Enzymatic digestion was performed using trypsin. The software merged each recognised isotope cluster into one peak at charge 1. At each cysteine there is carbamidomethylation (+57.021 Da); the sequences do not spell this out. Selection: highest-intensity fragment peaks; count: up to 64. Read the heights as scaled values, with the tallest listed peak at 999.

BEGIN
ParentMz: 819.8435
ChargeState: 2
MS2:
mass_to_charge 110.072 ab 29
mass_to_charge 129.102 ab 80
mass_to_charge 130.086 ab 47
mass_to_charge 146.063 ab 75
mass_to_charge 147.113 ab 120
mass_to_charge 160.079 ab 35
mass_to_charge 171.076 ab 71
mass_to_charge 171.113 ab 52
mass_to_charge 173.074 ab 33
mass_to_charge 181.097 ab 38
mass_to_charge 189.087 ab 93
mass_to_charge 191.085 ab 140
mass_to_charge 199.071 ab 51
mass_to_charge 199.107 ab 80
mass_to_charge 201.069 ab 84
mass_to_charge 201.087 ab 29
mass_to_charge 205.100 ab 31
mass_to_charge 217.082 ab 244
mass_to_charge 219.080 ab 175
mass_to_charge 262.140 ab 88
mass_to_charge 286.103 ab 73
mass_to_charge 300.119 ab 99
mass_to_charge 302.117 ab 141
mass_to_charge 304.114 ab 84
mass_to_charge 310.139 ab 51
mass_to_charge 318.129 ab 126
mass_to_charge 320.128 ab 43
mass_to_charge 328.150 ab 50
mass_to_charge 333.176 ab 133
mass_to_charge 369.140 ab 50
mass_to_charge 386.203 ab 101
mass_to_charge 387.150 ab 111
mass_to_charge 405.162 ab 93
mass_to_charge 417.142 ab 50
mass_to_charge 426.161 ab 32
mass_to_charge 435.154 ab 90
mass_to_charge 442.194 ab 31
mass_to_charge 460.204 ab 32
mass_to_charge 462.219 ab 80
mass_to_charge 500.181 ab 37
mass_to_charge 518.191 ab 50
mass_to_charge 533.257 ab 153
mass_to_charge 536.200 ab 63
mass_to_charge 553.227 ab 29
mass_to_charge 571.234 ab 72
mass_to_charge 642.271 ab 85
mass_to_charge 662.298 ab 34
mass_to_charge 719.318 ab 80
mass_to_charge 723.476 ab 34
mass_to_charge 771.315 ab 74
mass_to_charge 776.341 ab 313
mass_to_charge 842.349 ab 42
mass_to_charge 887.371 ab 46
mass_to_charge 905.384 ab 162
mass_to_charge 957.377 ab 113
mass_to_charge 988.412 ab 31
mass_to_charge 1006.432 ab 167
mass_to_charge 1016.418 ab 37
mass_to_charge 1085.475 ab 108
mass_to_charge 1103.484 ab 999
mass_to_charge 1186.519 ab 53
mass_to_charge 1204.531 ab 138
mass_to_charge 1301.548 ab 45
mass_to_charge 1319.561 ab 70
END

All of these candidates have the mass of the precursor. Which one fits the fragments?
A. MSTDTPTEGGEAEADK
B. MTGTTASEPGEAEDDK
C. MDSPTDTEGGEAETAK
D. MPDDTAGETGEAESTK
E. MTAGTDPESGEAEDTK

A
Compare the matched b and y ions: 17 for A, 2 for B, 1 for C, 1 for D and 1 for E.

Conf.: 99%
Peak labels: y1-H2O (129.102), y1-NH3 (130.086), y1 (147.113), int. ST-H2O (171.076), int. TP-CO (171.113), int. TP-H2O (181.097), int. ST (189.087), a2 (191.085), int. TD-H2O (199.071), int. TP (199.107), b2-H2O (201.069), int. EA (201.087), int. TD (217.082), b2 (219.080), y2 (262.140), int. STD-H2O (286.103), int. TDT-H2O (300.119), b3-H2O (302.117), int. STD (304.114), int. PTE-H2O (310.139), int. TDT (318.129), b3 (320.128), int. PTE (328.150), y3 (333.176), int. GEAE (387.150), int. STDT (405.162), b4-H2O (417.142), b4 (435.154), int. PTEGG (442.194), y4 (462.219), b5-H2O (518.191), y5 (533.257), b5 (536.200), int. PTEGGE (571.234), y6 (662.298), y7 (719.318), y8 (776.341), y9-H2O (887.371), y9 (905.384), y10-H2O (988.412), y10 (1006.432), y11-H2O (1085.475), y11 (1103.484), y12-H2O (1186.519), y12 (1204.531), y13-H2O (1301.548), y13 (1319.561)